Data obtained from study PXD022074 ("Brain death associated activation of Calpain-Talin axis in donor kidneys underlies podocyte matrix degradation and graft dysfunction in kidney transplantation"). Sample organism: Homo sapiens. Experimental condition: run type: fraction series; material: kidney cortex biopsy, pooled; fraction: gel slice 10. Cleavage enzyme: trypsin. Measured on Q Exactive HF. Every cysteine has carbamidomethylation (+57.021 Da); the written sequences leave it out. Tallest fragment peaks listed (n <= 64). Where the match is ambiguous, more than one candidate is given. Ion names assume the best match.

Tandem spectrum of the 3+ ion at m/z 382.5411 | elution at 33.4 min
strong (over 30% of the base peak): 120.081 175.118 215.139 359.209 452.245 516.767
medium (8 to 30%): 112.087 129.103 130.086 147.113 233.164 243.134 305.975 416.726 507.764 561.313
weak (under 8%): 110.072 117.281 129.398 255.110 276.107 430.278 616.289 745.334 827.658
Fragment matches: {"175.118": "y1 +R", "430.278": "y4 +AAL", "561.313": "y5 +M", "359.209": "y6++ +R", "416.726": "y7++ +D", "452.245": "y8++ +A", "516.767": "y9++ +E", "243.134": "b2 +LE", "507.764": "y9-H2O++", "215.139": "a2", "112.087": "immonium R-NH3"}
Plausible peptides:
- LEADRMAALR 99%
Mods: none
Mass error: -0.7 ppm
Intensity explained: 72%
Cleavages seen: 7 of 9
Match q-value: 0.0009
Organism: Homo sapiens
Observed mass: 1144.601 Da